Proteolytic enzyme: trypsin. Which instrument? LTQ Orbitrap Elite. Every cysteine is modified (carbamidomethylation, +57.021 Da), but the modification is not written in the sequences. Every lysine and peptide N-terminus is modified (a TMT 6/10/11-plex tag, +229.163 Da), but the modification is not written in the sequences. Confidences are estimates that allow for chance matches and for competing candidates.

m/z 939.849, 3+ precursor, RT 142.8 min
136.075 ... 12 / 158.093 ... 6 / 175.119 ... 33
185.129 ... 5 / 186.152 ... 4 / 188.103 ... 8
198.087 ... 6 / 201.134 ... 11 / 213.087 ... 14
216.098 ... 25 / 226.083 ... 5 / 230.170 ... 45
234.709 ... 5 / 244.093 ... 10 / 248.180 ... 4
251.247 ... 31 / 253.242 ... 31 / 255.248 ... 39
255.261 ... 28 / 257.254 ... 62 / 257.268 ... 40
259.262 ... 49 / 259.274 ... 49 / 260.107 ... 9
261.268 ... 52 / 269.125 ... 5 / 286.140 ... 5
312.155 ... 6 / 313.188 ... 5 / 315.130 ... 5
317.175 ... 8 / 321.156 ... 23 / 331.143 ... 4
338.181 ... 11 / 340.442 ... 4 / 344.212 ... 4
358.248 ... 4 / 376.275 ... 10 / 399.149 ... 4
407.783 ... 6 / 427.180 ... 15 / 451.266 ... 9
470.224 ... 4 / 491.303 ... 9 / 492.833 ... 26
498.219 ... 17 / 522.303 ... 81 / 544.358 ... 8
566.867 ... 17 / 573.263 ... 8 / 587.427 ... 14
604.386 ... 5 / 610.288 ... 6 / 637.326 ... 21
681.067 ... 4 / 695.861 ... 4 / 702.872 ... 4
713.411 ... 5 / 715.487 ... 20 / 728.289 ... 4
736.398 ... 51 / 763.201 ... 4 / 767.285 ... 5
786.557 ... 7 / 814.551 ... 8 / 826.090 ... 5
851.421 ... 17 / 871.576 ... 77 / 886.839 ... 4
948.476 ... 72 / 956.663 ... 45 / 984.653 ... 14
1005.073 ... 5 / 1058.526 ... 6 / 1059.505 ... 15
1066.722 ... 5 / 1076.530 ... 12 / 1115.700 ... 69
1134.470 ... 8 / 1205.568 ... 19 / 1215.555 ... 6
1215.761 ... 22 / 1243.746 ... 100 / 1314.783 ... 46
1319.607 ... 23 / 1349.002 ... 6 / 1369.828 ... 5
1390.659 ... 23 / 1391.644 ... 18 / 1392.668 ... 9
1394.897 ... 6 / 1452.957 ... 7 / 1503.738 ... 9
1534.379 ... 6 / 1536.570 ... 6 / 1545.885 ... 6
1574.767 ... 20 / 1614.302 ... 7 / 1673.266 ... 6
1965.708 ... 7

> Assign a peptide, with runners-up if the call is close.
1) KQVGIMQALANEQPDVDAIYR 0.99

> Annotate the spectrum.
m/z 1243.746: b7
m/z 522.303: y4
m/z 871.576: b4
m/z 948.476: y8
m/z 1115.700: b6
m/z 736.398: y6
m/z 1314.783: b8
m/z 956.663: a5
m/z 230.170: tag ion
m/z 175.119: y1
m/z 492.833: b5^2+
m/z 216.098: internal NE-28
m/z 1390.659: y12
m/z 321.156: y2-17
m/z 1319.607: y11
m/z 1215.761: a7
m/z 637.326: y5
m/z 715.487: b2
m/z 1574.767: y14
m/z 1205.568: y10
m/z 498.219: internal PDVDA
m/z 851.421: y7
m/z 427.180: internal PDVD
m/z 1059.505: y9-17
m/z 984.653: b5
m/z 213.087: internal PD
m/z 587.427: b1
m/z 136.075: immonium Y
m/z 1076.530: y9
m/z 338.181: y2
m/z 244.093: internal NE
m/z 1503.738: y13
m/z 260.107: internal MQ
m/z 451.266: y3
m/z 814.551: b3
m/z 786.557: a3
m/z 1058.526: y9-18
m/z 312.155: internal PDV
m/z 407.783: b3^2+
m/z 158.093: y1-17
m/z 286.140: internal VDA
m/z 185.129: internal AL
m/z 313.188: internal QAL
m/z 315.130: internal ANE
m/z 226.083: internal NE-18
m/z 331.143: internal MQA
m/z 358.248: b2^2+

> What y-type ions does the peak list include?
y1, y2, y3, y4, y5, y6, y7, y8, y9, y10, y11, y12, y13 and y14.